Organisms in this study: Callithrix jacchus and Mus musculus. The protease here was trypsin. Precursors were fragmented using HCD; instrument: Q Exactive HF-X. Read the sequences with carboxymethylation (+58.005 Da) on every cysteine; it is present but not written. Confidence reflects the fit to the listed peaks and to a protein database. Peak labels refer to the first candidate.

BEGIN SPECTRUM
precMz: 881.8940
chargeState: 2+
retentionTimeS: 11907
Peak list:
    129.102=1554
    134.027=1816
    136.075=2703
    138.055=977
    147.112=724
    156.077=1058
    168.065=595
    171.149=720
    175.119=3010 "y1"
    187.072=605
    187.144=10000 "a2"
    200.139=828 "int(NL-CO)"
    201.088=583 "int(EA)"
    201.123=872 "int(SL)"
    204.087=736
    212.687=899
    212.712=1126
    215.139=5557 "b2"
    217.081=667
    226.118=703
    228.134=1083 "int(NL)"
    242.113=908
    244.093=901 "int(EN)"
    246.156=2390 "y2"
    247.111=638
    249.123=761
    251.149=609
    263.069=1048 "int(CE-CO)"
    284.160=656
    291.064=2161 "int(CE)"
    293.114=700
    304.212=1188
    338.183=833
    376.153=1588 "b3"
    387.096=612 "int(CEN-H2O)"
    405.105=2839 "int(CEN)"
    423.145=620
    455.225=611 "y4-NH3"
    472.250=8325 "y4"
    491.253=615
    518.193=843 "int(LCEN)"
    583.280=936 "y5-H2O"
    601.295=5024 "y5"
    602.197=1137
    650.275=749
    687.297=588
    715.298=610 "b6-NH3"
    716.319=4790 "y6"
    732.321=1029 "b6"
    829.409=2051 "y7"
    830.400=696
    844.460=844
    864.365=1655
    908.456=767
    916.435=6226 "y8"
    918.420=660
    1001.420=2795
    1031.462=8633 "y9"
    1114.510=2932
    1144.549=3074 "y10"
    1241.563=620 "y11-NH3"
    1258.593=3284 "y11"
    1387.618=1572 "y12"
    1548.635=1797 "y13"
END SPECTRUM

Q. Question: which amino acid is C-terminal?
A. R, arginine.

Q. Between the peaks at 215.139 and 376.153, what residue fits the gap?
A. Spacing 161.014 -> cysteine (C) with carboxymethylation, residue mass 161.015.

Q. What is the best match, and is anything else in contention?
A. TLCENLDSLDEPEAR
Certainty: 0.99

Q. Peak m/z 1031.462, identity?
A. For m/z 1031.462, the assignment is y9: the last 9 residues (DSLDEPEAR), charge 1+.

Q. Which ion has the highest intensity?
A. The peak at m/z 187.144 is assigned to a2, which represents the first 2 residues (TL), charge 1+, minus CO.